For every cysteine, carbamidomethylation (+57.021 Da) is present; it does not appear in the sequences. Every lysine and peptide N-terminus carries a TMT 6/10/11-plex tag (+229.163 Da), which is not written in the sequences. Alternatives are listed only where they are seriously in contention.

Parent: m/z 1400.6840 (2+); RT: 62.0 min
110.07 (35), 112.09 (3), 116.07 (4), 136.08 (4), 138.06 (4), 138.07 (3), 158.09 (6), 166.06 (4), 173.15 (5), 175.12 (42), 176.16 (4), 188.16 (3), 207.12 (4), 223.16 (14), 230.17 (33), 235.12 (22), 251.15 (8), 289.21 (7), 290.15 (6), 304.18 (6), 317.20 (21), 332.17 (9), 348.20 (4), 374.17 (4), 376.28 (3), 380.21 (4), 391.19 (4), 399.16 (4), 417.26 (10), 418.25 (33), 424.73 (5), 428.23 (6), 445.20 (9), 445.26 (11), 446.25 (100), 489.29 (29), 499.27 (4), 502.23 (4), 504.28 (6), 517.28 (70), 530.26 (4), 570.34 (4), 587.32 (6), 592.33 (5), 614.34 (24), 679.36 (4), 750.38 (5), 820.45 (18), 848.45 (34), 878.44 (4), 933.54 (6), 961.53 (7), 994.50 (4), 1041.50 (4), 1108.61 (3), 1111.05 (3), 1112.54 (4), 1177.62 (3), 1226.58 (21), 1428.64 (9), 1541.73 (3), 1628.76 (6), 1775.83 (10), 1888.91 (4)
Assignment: SEAPPHIFSISDNAYQYM[+15.9949]LTDR (prob. 0.99)
PTMs: oxidation on M18 | Calculated monoisotopic mass: 2799.3377 Da | Precursor error: +5.6 ppm | Intensity explained: 88% | Bonds covered: 11 of 21 | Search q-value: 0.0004 | Neutral mass: 2799.353 Da
Matched peaks:
175.12 → y1
290.15 → y2
391.19 → y3
504.28 → y4
317.20 → b1
446.25 → b2
517.28 → b3
614.34 → b4
848.45 → b6
961.53 → b7
1108.61 → b8
158.09 → y1-NH3
374.17 → y3-NH3
587.32 → y5-CH4SO
750.38 → y6-CH4SO
878.44 → y7-CH4SO
1041.50 → y8-CH4SO
1112.54 → y9-CH4SO
1226.58 → y10-CH4SO
1428.64 → y12-CH4SO
1541.73 → y13-CH4SO
1628.76 → y14-CH4SO
1775.83 → y15-CH4SO
1888.91 → y16-CH4SO
428.23 → b2-H2O
499.27 → b3-H2O
1177.62 → b9-H2O
289.21 → a1
418.25 → a2
489.29 → a3
820.45 → a6
933.54 → a7
207.12 → int PH-CO
223.16 → int HI-CO
235.12 → int PH
251.15 → int HI
332.17 → int PPH
348.20 → int PHI
445.26 → int PPHI
592.33 → int PPHIF
679.36 → int PPHIFS
110.07 → immonium H
112.09 → immonium R-NH3
136.08 → immonium Y
230.17 → tag ion

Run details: Source species: Mus musculus. Sample details: material: skeletal muscle. Enzyme: trypsin. The data come from Q Exactive HF.